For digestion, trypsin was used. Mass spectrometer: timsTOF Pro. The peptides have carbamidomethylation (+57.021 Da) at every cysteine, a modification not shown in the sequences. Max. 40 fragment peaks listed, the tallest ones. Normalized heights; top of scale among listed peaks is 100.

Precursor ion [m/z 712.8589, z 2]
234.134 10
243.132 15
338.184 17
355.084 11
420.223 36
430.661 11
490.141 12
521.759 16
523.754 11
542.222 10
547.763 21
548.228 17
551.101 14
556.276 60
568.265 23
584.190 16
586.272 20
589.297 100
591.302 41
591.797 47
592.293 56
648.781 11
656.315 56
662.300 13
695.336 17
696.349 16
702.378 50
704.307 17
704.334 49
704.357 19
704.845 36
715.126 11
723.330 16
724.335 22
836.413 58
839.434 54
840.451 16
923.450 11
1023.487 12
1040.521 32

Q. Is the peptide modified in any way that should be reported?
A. No, none.

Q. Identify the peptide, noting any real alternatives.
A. IEAASNHISAGAQR
Match confidence: confident, 99%
Lower-ranked matches: none

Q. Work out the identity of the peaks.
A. 243.132 -> b2, 420.223 -> y8^2+, 547.763 -> y11-NH3^2+, 556.276 -> y11^2+, 568.265 -> b6-H2O, 586.272 -> b6, 589.297 -> y6, 591.797 -> y12^2+, 592.293 -> y12^2+ 13C, 656.315 -> y13^2+, 695.336 -> a7, 702.378 -> y7, 704.357 -> precursor-NH3^2+, 723.330 -> b7, 836.413 -> b8, 839.434 -> y8, 923.450 -> b9, 1023.487 -> y10-NH3, 1040.521 -> y10

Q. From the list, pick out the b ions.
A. b2, b6, b7, b8 and b9.

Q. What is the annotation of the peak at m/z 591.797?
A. m/z 591.797 is assigned as y12^2+, that is, the last 12 residues (AASNHISAGAQR), charge 2+.